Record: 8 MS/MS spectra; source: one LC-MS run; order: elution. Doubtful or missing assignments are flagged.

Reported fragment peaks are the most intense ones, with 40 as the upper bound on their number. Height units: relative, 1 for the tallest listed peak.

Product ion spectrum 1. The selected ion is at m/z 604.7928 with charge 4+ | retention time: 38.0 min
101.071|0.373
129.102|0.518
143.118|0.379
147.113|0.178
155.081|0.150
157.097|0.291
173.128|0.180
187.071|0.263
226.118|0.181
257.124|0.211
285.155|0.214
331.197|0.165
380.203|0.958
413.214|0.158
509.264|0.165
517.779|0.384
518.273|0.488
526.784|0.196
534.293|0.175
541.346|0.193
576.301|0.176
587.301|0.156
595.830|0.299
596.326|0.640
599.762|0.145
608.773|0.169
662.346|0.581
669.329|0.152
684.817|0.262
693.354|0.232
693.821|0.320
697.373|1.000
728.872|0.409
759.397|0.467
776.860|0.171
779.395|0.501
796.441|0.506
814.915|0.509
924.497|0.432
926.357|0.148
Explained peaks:
101.07 → immonium Q
129.10 → y1-H2O
143.12 → a2
147.11 → y1
226.12 → internal-PGA
380.20 → y8²⁺
534.29 → y5
662.35 → y7
684.82 → b14-H2O²⁺
693.82 → b14²⁺
759.40 → y8
776.86 → b16-H2O²⁺
Possible identities:
  GLPTHQGPGHSSETPSSPGATASQK (0.60)
  another sequence or form (0.40)
Observed mass: 2415.142 Da
Likely also present: GVQQVTGHGGLR/2 at m/z 604.83, with b2 157.10, b3 285.16, b4 413.21, y6 596.33, y7 697.37, y8 796.44, y9 924.50

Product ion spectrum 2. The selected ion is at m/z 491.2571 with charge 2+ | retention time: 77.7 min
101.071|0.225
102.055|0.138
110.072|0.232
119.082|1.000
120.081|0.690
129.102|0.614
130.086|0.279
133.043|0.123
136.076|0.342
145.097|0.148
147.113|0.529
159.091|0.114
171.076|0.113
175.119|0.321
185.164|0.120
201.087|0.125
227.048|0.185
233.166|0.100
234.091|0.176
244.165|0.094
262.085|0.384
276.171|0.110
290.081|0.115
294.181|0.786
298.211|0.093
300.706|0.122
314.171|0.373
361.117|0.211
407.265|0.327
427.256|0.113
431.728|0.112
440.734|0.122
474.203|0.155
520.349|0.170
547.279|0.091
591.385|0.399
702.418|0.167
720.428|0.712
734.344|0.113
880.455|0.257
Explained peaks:
102.06 → immonium E
120.08 → immonium F
129.10 → y1-H2O
130.09 → y1-NH3
133.04 → immonium C(cam)
147.11 → y1
201.09 → internal-EA
234.09 → a2
262.09 → b2
276.17 → y2-H2O
290.08 → internal-C(+57.02)E
294.18 → y2
298.21 → internal-ALL
314.17 → internal-EAL
361.12 → internal-C(+57.02)EA
407.27 → y3
427.26 → internal-EALL
431.73 → y7-H2O²⁺
440.73 → y7²⁺
474.20 → internal-C(+57.02)EAL
520.35 → y4
591.39 → y5
702.42 → y6-H2O
720.43 → y6
880.46 → y7
Possible identities:
  TC(+57.02)EALLFK (0.99)
Observed mass: 980.500 Da

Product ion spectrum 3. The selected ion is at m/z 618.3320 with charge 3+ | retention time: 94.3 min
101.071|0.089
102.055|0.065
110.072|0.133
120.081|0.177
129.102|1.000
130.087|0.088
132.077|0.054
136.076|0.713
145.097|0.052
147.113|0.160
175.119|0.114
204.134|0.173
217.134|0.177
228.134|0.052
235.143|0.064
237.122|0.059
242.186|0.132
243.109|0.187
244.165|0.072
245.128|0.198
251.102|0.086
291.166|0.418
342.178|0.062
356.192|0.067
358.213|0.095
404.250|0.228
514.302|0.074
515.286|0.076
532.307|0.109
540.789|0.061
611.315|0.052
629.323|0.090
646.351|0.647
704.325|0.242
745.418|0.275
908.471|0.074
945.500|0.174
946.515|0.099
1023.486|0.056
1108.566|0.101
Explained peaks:
101.07 → immonium Q
120.08 → immonium F
129.10 → y1-H2O
130.09 → y1-NH3
136.08 → immonium Y
147.11 → y1
204.13 → y2
217.13 → internal-PF-CO
235.14 → b4-NH3²⁺
242.19 → b2
243.11 → internal-NQ
245.13 → internal-PF
291.17 → y3
342.18 → internal-VNQ
356.19 → internal-NQI
358.21 → internal-PFL
404.25 → y4
514.30 → y5-H2O
515.29 → y5-NH3
532.31 → y5
629.32 → y6-NH3
646.35 → y6
745.42 → y7
945.50 → b9
1108.57 → b10
Possible identities:
  LKPFLGSSDYVNQISGK (0.99)
Observed mass: 1851.974 Da

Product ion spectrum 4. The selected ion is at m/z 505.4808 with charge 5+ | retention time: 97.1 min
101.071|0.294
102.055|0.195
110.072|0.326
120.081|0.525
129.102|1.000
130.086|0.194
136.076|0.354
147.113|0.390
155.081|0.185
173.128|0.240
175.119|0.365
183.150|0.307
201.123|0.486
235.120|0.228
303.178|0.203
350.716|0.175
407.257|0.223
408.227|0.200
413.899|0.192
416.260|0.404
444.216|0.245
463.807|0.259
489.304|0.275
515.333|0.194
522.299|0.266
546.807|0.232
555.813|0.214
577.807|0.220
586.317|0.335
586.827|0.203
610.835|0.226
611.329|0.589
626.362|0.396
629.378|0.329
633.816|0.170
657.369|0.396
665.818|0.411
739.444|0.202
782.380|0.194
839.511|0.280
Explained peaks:
110.07 → immonium H
136.08 → immonium Y
175.12 → y1
350.72 → b6²⁺
407.26 → b3
444.22 → y11³⁺
463.81 → b8²⁺
633.82 → y11-CH4SO²⁺
665.82 → y11²⁺
Possible identities:
  HRIPVPILPGLPM(+15.99)NNHGNYIVR (0.60)
  another sequence or form (0.40)
Observed mass: 2522.368 Da

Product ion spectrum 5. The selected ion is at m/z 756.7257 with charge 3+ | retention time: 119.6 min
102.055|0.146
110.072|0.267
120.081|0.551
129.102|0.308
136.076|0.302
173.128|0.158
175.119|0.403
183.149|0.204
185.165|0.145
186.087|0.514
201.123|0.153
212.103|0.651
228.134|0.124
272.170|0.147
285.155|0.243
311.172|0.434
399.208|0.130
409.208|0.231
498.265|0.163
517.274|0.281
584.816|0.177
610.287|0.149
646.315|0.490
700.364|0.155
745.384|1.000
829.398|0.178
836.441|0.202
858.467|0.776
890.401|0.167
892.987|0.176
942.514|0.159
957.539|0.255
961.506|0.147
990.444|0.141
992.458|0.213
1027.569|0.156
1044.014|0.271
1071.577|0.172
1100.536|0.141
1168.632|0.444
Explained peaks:
102.06 → immonium E
120.08 → immonium F
175.12 → y1
186.09 → b2
212.10 → internal-PN
228.13 → internal-QV
285.16 → b3
311.17 → internal-PNV
517.27 → y4
584.82 → y10²⁺
646.32 → y5
745.38 → y6
858.47 → y7
890.40 → b9
957.54 → y8
1071.58 → y9
1100.54 → b11
1168.63 → y10
Possible identities:
  GQVFDQSGAPLPNVIVEVQDR (0.99)
Observed mass: 2267.155 Da

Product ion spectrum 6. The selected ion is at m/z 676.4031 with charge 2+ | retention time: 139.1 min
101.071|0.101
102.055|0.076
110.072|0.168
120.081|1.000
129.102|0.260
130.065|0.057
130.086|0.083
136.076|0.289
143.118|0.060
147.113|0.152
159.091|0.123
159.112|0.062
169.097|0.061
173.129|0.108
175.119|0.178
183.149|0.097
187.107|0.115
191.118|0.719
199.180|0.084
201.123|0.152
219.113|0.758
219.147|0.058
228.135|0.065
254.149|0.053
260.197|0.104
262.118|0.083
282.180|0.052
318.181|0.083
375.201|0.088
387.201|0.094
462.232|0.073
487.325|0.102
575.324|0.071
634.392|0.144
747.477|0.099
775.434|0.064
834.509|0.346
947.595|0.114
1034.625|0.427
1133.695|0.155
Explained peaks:
120.08 → immonium F
129.10 → y1-H2O
130.09 → y1-NH3
147.11 → y1
159.11 → internal-VS-CO
169.10 → internal-VS-H2O
173.13 → internal-SL-CO
187.11 → internal-VS
191.12 → a2
201.12 → internal-SL
219.11 → b2
228.14 → internal-NI
260.20 → y2
262.12 → internal-FN
318.18 → b3
375.20 → internal-LFN
387.20 → b4-H2O
462.23 → internal-SLFN
487.33 → y4
634.39 → y5
747.48 → y6
834.51 → y7
947.60 → y8
1034.63 → y9
1133.70 → y10
Possible identities:
  AFVSLSLFNILK (0.99)
Observed mass: 1350.792 Da

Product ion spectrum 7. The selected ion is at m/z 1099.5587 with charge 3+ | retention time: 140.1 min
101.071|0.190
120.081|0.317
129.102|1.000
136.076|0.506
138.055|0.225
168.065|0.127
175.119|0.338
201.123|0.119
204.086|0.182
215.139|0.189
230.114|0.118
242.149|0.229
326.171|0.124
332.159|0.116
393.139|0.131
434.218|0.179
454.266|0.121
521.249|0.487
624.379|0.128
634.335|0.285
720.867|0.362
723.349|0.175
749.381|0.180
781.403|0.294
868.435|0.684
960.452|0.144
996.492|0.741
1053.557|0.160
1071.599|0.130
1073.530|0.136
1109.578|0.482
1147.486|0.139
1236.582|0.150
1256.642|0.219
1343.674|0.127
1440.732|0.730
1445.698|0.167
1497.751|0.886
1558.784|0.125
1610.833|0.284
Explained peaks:
101.07 → immonium Q
120.08 → immonium F
136.08 → immonium Y
175.12 → y1
201.12 → internal-LS
230.11 → internal-TQ
242.15 → internal-IQ
326.17 → internal-PDI
332.16 → internal-PSF
393.14 → internal-YND
434.22 → y3
454.27 → internal-KPDI
521.25 → y4
634.34 → y5
720.87 → y12²⁺
723.35 → b13²⁺
749.38 → y13²⁺
781.40 → y6
868.44 → y7
996.49 → y8
1053.56 → b10
1109.58 → y9
1256.64 → y10
1343.67 → y11
1440.73 → y12
1445.70 → b13
1497.75 → y13
1558.78 → b14
1610.83 → y14
Possible identities:
  AVKPDIATQEYNDIQLGPSFLQSFLSC(+57.02)VR (0.99)
Observed mass: 3295.654 Da

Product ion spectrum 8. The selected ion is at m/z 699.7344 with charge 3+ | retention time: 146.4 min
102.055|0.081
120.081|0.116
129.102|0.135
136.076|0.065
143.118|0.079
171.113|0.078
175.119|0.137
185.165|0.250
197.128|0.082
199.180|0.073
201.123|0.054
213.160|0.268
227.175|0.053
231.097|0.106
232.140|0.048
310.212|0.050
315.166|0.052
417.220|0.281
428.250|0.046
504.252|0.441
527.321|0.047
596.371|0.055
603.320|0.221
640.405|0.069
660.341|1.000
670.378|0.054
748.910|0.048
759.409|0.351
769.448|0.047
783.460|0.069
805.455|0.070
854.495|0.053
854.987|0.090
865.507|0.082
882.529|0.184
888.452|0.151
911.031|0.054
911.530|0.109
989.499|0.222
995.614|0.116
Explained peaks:
102.06 → immonium E
175.12 → y1
185.17 → a2
199.18 → internal-LI-CO
201.12 → internal-SL
213.16 → b2
227.18 → internal-LI
231.10 → internal-TE
232.14 → y2
315.17 → internal-INS
417.22 → y4
428.25 → internal-LINS
504.25 → y5
527.32 → b5
603.32 → y6
640.41 → b6
660.34 → y7
759.41 → y8
865.51 → b8-NH3
882.53 → b8
888.45 → y9
989.50 → y10
995.61 → b9
Possible identities:
  VLINSLLELLTEVGVSGQGR (0.99)
Observed mass: 2096.181 Da

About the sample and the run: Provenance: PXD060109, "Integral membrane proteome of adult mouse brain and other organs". Origin (species): Mus musculus. Recorded for this sample: genotype: wild type; material: lung; extract: integral membrane fraction (carbonate-extracted); time: adult. The protease used was trypsin.